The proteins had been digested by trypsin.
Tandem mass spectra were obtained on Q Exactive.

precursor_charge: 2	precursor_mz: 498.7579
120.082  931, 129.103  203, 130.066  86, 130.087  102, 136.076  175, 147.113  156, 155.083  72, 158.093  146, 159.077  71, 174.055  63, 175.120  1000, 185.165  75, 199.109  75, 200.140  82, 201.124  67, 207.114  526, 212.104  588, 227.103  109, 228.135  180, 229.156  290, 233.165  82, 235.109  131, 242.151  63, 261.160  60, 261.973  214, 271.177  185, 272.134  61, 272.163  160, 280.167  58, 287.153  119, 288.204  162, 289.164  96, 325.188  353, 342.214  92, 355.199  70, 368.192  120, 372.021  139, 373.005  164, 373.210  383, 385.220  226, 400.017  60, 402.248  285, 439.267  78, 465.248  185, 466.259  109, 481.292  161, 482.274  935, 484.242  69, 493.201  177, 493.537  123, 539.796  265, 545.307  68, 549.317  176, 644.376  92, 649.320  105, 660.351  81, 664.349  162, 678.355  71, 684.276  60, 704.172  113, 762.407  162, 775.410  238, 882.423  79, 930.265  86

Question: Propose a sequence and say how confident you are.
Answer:
  SFLFEPEK, probability 90%

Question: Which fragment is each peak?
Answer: immonium F 120.082; a2 207.114; y3 373.210; y1-H2O 129.103; y6 762.407; y1 147.113; b2 235.109; y5 649.320; y1-NH3 130.087; y3-H2O 355.199; y4-H2O 484.242